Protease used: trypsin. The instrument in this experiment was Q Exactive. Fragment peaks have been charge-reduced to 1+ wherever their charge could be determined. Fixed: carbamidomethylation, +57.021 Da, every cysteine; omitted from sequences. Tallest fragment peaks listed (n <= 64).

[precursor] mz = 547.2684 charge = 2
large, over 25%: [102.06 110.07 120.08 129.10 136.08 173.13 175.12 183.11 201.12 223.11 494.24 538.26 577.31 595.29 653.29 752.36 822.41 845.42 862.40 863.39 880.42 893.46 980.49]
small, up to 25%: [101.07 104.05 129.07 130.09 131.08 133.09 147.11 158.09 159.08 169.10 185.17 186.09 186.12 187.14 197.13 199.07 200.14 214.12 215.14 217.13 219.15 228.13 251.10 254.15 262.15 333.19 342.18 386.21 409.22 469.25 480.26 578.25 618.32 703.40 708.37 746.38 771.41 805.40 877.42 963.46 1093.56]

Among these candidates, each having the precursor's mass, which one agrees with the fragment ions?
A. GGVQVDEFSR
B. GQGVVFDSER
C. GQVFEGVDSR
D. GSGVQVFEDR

Answer: A

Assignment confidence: 0.99
Fragment annotation: 175.12 y1+ +R | 262.15 y2+ +S | 409.22 y3+ +F | 538.26 y4+ +E | 653.29 y5+ +D | 752.36 y6+ +V | 880.42 y7+ +Q | 214.12 b3+ +GGV | 342.18 b4+ +Q | 158.09 y1-NH3+ | 862.40 y7-H2O+ | 863.39 y7-NH3+ | 186.12 a3+ | 101.07 Q immonium | 102.06 E immonium | 120.08 F immonium